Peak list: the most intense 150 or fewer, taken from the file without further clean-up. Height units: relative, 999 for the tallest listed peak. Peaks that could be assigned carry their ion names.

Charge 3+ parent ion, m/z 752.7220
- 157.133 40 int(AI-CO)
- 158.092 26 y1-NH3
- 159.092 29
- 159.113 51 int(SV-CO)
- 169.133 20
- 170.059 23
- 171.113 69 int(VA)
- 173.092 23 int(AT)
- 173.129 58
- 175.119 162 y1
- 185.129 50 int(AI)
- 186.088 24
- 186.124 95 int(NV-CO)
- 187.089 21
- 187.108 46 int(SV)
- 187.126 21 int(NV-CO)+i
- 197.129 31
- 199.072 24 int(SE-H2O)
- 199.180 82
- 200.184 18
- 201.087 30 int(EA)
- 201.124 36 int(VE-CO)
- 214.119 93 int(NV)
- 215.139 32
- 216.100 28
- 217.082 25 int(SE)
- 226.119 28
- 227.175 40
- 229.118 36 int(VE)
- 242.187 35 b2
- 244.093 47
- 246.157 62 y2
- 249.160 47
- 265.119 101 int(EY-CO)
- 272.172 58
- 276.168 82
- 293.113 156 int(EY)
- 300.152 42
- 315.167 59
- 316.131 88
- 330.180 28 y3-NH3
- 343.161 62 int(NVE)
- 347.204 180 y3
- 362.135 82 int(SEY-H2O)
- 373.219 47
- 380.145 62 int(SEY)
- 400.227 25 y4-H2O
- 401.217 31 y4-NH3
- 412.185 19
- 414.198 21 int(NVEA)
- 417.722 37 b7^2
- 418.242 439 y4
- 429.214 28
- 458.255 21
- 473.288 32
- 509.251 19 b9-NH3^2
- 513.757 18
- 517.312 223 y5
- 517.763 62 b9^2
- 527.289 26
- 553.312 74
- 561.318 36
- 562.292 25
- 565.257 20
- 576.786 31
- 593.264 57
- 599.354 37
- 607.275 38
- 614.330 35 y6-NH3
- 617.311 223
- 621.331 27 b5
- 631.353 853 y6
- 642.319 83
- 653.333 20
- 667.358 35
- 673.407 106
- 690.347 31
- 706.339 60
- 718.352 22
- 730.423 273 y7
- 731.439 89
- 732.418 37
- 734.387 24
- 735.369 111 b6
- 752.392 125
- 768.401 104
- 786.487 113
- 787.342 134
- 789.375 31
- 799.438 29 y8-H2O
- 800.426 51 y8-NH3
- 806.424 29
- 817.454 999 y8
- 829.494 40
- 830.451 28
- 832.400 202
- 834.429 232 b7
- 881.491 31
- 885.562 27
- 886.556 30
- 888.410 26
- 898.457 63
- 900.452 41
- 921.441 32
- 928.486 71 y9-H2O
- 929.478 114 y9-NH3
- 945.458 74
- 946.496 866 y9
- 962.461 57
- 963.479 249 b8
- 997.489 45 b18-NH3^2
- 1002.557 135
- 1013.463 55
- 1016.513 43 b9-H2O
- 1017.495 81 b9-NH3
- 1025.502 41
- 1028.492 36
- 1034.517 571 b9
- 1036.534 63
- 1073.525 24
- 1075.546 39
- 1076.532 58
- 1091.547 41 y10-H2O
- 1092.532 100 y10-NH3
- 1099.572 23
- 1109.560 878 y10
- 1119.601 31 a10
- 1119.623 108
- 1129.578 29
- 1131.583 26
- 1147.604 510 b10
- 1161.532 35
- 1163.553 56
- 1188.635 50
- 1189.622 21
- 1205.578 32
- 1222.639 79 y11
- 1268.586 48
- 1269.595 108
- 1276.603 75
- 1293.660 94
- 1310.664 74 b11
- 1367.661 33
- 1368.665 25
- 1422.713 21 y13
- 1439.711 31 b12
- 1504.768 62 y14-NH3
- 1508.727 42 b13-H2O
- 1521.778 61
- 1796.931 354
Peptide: LKSEYNVEAIYESVNVATAR (99%)
PTMs: none
Molecular formula: C99H158N26O34
Calculated monoisotopic mass: 2255.1434 Da
Precursor error: +0.4 ppm
Share of listed intensity explained: 65%
Bonds covered: 16 of 19
Source protein: Peptide chain release factor 3 (prfC, A0A427KMM6)
Residues: 453-472
Organism: Enterobacter cloacae
Observed mass: 2255.144 Da
Residues whose order the peaks leave open: L1-K2, S3-Y5

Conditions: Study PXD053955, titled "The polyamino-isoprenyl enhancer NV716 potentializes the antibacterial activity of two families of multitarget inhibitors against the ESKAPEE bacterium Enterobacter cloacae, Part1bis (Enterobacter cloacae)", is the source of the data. The sample under study is from Enterobacter cloacae. Sample details: strain: ATCC 23355; material: cell lysate; extract: streptavidin enrichment of click-labelled proteins. For digestion, trypsin was used. The experiment used Q Exactive Plus as its mass spectrometer. Processing: isotope clusters collapsed and converted to charge 1; other peaks left as measured.